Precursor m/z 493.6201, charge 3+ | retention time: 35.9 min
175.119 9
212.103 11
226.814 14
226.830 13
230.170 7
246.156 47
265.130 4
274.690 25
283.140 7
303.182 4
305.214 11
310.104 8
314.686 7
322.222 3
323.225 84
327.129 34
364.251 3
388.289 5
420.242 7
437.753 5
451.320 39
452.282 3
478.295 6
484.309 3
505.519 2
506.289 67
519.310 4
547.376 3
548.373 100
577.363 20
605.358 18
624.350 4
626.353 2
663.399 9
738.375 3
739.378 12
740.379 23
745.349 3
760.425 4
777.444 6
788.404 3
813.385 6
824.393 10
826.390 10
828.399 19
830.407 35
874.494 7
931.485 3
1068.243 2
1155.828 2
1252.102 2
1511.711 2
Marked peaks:
  212.103 PN internal
  274.690 y2++
  305.214 cleaved tag
  327.129 PND internal
  437.753 y5++
  451.320 y1
  478.295 a2
  506.289 b2
  548.373 y2
  577.363 a3
  605.358 b3
  663.399 y3
  777.444 y4
  874.494 y5
  931.485 b6
Interpretation: (tmtpro)-NSVPNDPK(tmtpro) [confident]
PTMs: a TMTpro tag on the N-terminus and a TMTpro tag on K8
Molecular formula: C52[13C]14H109N13[15N]4O20
Precursor error: -0.1 ppm
Intensity explained: 49%
Observed mass: 1477.838 Da
Order not shown by the fragments: N1-S2

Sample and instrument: Protease for the digest: trypsin. MS/MS acquired on Orbitrap Fusion Lumos.